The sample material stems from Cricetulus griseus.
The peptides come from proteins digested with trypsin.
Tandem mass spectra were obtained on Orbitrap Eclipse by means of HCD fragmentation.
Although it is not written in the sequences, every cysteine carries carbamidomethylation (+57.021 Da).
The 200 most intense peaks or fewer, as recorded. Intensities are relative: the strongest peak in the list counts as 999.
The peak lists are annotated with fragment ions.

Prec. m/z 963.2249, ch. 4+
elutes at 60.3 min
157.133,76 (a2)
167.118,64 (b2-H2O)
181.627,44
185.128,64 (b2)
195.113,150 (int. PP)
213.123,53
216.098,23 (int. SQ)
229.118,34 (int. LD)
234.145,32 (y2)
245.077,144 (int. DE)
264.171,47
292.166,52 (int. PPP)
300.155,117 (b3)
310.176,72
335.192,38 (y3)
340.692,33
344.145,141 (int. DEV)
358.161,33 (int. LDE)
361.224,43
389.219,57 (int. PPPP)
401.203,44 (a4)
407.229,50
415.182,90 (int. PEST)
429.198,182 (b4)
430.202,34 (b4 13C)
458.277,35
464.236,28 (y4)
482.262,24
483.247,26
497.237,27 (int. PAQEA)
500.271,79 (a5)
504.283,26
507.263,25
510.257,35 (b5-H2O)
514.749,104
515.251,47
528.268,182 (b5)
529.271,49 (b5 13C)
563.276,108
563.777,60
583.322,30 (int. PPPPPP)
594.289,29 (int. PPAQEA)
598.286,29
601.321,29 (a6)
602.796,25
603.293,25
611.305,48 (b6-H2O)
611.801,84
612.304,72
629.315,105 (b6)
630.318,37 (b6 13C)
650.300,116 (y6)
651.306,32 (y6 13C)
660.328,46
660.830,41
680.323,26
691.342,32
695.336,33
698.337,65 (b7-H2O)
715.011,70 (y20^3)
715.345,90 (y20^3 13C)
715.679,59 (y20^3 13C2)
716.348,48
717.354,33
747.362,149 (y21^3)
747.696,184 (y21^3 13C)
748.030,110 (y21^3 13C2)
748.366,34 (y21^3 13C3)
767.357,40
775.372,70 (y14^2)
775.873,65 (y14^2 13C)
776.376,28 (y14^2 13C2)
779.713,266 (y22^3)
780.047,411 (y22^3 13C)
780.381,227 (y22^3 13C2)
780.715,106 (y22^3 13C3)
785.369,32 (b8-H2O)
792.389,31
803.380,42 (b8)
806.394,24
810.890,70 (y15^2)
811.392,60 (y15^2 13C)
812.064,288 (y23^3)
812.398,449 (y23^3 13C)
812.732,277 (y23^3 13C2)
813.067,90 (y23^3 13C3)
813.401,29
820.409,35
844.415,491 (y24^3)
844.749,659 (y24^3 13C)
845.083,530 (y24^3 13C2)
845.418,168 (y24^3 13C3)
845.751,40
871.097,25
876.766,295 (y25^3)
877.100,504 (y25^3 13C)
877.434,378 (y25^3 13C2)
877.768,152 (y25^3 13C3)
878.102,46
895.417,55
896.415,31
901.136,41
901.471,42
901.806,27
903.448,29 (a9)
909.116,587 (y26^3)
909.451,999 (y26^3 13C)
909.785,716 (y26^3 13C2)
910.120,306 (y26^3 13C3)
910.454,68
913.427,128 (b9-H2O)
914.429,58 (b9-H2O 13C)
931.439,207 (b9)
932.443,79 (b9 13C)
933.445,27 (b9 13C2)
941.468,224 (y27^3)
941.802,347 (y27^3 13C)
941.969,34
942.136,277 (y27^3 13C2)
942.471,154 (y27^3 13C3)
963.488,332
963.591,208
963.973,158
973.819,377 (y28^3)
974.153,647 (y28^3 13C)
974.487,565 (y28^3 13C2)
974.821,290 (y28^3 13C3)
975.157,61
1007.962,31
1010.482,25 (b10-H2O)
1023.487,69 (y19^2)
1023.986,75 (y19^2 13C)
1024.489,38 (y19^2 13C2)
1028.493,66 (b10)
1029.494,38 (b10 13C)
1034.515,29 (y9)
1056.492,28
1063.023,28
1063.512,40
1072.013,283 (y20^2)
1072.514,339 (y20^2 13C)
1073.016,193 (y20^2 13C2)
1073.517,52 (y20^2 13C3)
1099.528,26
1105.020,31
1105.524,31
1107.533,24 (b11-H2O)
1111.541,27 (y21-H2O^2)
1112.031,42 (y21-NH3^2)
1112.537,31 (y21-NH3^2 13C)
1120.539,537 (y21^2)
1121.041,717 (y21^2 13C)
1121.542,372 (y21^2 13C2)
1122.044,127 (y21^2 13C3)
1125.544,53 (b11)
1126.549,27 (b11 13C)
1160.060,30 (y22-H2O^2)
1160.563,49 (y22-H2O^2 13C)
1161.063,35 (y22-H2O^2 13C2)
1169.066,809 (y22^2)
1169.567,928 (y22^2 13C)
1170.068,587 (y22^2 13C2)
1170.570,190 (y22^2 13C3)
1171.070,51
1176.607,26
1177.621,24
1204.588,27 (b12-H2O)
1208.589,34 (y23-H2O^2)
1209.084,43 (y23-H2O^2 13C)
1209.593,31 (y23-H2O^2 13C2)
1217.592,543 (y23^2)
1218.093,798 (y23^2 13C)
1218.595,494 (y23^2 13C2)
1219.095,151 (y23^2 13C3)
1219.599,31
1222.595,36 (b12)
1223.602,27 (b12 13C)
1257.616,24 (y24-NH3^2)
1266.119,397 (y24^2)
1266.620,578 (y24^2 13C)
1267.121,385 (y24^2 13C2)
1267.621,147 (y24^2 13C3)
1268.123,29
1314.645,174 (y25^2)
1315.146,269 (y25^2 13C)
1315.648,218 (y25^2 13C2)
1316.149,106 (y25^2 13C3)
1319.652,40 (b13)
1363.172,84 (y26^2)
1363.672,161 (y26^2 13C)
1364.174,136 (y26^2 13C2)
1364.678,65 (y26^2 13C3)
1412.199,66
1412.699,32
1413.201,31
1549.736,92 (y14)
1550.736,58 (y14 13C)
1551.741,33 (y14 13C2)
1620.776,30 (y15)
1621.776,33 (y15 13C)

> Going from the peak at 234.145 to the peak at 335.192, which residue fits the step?
Measured gap 101.047 versus residue mass 101.048: a match to threonine (T).

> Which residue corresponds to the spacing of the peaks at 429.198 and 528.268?
The difference is 99.070, which corresponds to valine (V), residue mass 99.068.

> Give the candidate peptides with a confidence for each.
ALDEVTSSQPPPPPPPPPPAQEAPESTTRLDGEETSK
Certainty: 98%